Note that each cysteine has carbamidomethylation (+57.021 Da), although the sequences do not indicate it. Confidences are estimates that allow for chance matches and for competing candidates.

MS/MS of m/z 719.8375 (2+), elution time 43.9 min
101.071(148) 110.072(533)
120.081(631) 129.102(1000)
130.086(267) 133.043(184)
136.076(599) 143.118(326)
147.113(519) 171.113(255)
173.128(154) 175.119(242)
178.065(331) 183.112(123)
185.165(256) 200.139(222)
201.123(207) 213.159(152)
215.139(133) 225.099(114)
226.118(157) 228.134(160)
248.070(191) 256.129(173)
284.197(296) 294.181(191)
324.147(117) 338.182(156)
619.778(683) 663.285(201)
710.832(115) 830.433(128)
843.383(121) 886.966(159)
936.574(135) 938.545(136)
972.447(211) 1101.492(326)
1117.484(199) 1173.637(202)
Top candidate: LSHEELECFFK
Est. probability: 0.99
Modified residues: only the fixed ones; Mass error: +0.4 ppm; Share of listed intensity explained: 52%; Backbone bonds with an ion: 5 of 10; Observed mass: 1437.660 Da
Annotated peaks:
101.071(148)(unassigned) 110.072(533)(imm H)
120.081(631)(imm F) 129.102(1000)(y1-H2O)
130.086(267)(y1-NH3) 133.043(184)(imm C(cam))
136.076(599)(unassigned) 143.118(326)(unassigned)
147.113(519)(y1) 171.113(255)(unassigned)
173.128(154)(a2) 175.119(242)(unassigned)
178.065(331)(unassigned) 183.112(123)(b2-H2O)
185.165(256)(unassigned) 200.139(222)(unassigned)
201.123(207)(b2) 213.159(152)(unassigned)
215.139(133)(unassigned) 225.099(114)(internal-SH)
226.118(157)(unassigned) 228.134(160)(unassigned)
248.070(191)(unassigned) 256.129(173)(unassigned)
284.197(296)(unassigned) 294.181(191)(y2)
324.147(117)(unassigned) 338.182(156)(b3)
619.778(683)(y9++) 663.285(201)(unassigned)
710.832(115)(precursor-H2O++) 830.433(128)(unassigned)
843.383(121)(unassigned) 886.966(159)(unassigned)
936.574(135)(unassigned) 938.545(136)(unassigned)
972.447(211)(y7) 1101.492(326)(y8)
1117.484(199)(unassigned) 1173.637(202)(unassigned)

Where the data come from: Peptides were produced with trypsin as the protease.